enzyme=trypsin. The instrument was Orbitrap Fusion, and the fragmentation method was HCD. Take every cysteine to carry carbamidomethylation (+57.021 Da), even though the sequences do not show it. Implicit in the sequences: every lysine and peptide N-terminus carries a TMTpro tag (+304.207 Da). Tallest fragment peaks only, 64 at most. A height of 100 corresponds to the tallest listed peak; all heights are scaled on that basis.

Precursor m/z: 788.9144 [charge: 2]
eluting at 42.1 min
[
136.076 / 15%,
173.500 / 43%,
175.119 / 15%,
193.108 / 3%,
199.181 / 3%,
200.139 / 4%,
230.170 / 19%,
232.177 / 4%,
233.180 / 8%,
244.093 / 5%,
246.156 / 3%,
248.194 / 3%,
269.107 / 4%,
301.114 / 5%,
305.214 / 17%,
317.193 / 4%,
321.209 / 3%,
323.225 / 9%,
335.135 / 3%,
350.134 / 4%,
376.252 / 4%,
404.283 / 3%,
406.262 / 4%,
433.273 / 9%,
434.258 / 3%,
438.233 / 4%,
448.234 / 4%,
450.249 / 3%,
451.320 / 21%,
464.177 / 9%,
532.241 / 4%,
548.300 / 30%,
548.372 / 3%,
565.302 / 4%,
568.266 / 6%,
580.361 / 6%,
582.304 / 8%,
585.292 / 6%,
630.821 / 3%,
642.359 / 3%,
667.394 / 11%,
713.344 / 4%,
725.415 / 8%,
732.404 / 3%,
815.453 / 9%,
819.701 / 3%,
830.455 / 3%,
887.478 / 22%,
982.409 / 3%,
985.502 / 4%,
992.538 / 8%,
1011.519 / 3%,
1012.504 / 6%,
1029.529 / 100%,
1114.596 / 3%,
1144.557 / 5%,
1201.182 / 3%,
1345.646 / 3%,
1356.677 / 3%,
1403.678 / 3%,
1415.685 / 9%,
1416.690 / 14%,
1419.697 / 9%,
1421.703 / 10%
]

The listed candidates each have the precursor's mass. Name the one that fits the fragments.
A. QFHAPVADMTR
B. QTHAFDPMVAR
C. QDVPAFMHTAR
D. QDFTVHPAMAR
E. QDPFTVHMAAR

Candidate E, QDPFTVHMAAR.

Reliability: confident
Assignments:
- 175.119: y1
- 246.156: y2
- 317.193: y3
- 448.234: y4
- 585.292: y5
- 1029.529: y9
- 1144.557: y10
- 433.273: b1
- 548.300: b2
- 992.538: b6
- 565.302: b7^2
- 630.821: b8^2
- 568.266: y5-NH3
- 1011.519: y9-H2O
- 1012.504: y9-NH3
- 582.304: internal PFTVH
- 713.344: internal PFTVHM
- 305.214: whole tag